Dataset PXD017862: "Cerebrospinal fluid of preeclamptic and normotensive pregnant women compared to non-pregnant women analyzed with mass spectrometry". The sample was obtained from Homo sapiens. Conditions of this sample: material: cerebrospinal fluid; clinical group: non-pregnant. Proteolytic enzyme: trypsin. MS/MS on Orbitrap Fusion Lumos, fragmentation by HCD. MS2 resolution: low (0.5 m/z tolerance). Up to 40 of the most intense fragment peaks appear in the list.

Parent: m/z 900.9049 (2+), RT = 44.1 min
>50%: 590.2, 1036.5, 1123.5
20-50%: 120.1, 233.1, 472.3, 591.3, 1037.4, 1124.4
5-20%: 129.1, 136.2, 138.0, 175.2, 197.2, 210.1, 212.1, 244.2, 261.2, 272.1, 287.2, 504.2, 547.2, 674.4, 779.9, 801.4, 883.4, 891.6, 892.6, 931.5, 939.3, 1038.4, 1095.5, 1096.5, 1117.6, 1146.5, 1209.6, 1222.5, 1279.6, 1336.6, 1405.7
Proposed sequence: FLCTGGVSPYADPNTCR
Confidence: high
Other possibilities: none found
Precursor mass error: -1.0 ppm
Explained intensity: 60%
Bonds covered: 9 of 16
Source protein: Complement factor B (CFB, P00751)
Position in protein: 680-696
Observed mass: 1799.795 Da
Residues whose order the peaks leave open: F1-L2, C3-T4, Y10-D12, P13-C16
Assignments: y5 590.2; y10 1123.5; y9 1036.5; y10 isotope 1124.4; y9 isotope 1037.4; a2 233.1; y5 isotope 591.3; b2 261.2; y1 175.2; imm. Y 136.2; b14-NH3 1405.7; y12 1279.6; b2-NH3 244.2; y13 1336.6; b5-H2O 504.2; y11 1222.5; y8 939.3